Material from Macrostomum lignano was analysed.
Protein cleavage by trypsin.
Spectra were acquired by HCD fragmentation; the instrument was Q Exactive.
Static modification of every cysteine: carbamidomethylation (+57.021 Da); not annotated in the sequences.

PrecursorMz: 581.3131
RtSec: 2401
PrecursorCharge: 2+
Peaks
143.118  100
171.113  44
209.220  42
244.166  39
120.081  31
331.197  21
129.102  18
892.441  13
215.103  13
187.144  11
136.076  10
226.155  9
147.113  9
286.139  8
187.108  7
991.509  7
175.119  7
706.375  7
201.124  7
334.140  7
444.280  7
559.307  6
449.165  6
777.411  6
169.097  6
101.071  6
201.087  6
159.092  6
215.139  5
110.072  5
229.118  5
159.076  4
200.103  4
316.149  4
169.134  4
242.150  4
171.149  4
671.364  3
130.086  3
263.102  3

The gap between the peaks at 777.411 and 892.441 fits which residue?
The distance between the peaks is 115.030, which fits the residue mass of aspartate (D), 115.027.

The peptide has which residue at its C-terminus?
Lysine (K).

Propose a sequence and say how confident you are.
- AVVDAFDLSPK, probability 99%

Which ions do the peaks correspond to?
143.118 a2; 171.113 b2; 244.166 y2; 120.081 Imm-F; 331.197 y3; 129.102 y1-H2O; 892.441 y8; 215.103 int. VD; 226.155 y2-H2O; 147.113 y1; 286.139 int. VDA; 187.108 int. VD-CO; 991.509 y9; 706.375 y6; 201.124 int. LS; 334.140 int. DAF; 444.280 y4; 559.307 y5; 449.165 int. DAFD; 777.411 y7; 229.118 int. DL; 316.149 int. DLS; 130.086 y1-NH3; 263.102 int. FD